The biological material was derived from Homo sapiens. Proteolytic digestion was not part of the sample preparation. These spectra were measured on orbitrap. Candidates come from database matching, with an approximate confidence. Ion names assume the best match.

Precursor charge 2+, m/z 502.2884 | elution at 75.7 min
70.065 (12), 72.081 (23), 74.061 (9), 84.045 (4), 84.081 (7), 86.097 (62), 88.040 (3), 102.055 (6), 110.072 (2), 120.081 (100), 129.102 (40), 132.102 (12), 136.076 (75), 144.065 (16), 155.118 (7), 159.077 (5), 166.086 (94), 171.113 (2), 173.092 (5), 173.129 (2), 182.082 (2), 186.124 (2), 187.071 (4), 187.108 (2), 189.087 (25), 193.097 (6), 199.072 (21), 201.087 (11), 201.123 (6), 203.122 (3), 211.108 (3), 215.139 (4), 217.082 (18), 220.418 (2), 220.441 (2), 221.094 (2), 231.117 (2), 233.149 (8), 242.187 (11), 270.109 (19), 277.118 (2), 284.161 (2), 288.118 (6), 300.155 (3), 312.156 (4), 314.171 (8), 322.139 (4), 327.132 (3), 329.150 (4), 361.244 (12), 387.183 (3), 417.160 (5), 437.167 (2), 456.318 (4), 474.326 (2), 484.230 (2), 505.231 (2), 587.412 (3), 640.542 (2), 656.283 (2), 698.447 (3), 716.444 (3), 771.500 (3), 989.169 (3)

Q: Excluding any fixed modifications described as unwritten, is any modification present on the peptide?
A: No modifications to list.

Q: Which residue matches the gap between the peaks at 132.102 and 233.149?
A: The distance between the peaks is 101.047, which fits the residue mass of threonine (T), 101.048.

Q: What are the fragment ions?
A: 74.06 [Imm-T], 84.05 [Imm-E-H2O], 84.08 [Imm-K-NH3], 86.10 [Imm-L/I], 88.04 [a1], 102.06 [Imm-E], 132.10 [y1], 189.09 [a2], 199.07 [b2-H2O], 215.14 [y2-H2O], 217.08 [b2], 233.15 [y2], 270.11 [b3-H2O], 288.12 [b3], 314.17 [int AEI], 361.24 [y3], 417.16 [b4], 456.32 [y4-H2O], 474.33 [y4], 587.41 [y5], 698.45 [y6-H2O], 716.44 [y6]

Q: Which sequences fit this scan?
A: DTAEIIKTL
Conf.: confident

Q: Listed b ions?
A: b2, b3 and b4.

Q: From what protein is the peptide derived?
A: Alpha-ketoglutarate dehydrogenase component 4 (KGD4, P82909), residues 72 to 80.

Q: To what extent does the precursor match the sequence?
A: The theoretical value, m/z 502.2871, yields a relative error of +2.5 ppm.

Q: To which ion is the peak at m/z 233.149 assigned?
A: At m/z 233.149: y2, corresponding to the last 2 residues (TL), charge 1+.